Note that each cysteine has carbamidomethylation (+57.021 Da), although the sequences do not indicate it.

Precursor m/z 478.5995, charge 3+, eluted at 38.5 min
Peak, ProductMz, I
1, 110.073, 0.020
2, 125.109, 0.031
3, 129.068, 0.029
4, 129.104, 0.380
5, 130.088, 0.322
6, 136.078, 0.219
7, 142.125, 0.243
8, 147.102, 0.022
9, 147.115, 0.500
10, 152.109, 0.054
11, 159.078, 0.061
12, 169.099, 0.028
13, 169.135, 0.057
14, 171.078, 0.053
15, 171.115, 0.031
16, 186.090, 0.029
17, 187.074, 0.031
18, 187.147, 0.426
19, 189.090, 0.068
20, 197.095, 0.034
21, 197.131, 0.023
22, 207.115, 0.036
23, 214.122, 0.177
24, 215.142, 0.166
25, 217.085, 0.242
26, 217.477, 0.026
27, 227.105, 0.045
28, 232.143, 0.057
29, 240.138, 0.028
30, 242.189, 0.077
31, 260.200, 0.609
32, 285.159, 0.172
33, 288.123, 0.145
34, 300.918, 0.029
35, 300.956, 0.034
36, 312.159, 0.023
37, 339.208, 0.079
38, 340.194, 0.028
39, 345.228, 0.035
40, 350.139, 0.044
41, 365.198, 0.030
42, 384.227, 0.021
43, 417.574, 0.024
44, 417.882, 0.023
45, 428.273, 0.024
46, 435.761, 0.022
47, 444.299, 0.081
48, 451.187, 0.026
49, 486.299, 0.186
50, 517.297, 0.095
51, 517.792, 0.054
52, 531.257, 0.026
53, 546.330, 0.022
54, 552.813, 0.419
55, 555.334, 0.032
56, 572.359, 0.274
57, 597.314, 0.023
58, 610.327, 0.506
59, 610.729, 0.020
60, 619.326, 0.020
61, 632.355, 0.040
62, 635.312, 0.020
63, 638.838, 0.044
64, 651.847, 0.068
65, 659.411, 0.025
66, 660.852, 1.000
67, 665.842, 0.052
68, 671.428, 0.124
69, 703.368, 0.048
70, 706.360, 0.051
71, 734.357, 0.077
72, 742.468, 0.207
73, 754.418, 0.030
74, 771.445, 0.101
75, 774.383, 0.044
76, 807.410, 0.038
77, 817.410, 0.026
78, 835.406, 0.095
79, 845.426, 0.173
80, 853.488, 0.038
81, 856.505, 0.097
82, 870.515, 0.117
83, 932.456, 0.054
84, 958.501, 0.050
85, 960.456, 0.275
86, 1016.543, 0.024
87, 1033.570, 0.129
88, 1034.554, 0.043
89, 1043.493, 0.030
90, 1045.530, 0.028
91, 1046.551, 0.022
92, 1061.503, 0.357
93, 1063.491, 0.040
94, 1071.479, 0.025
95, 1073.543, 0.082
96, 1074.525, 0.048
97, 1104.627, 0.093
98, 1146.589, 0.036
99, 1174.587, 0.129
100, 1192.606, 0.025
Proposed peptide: ITDAYVREPELK
Posterior probability: 0.99
Calculated mass: 1432.7562 Da; Precursor mass error: +14.3 ppm; Bonds covered: 9 of 11; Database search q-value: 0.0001; Organism: Carnobacterium maltaromaticum; Precursor neutral mass: 1432.777 Da; Order not fixed by the main ion series: R7-E8, P9-E10
Annotated peaks:
y_11^2 660.852
y_2 260.200
y_10^2 610.327
y_1 147.115
a_2 187.147
y_9^2 552.813
y_1-H2O 129.104
y_1-NH3 130.088
internal TD 217.085
Imm-Y 136.078
y_4 486.299
b_2 215.142
internal TDA 288.123
b_10 1174.587
y_7 870.515
y_6 771.445
y_8^2 517.297
y_9 1104.627
y_2-H2O 242.189
internal TD-CO 189.090
y_11-H2O^2 651.847
internal DA-CO 159.078
internal EP 227.105
internal DAY 350.139
y_7-NH3 853.488
a_10 1146.589
internal DA 187.074
y_6-NH3 754.418
internal PEL 340.194
internal TDAY 451.187
b_2-H2O 197.131
b_3-H2O 312.159
y_7^2 435.761
Probable co-eluting peptide: VNAVQVIGR [z=2] - b_2 214.122, y_2 232.143, b_3 285.159, y_3 345.228, b_4 384.227, y_4 444.299, y_5 572.359, y_6 671.428, y_7 742.468, y_8 856.505

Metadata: Sample conditions: material: bacterial cells; medium: meat simulation medium; time: exponential growth phase. Proteolysis: trypsin. The measurements used Q Exactive HF-X as the mass spectrometer and HCD for fragmentation.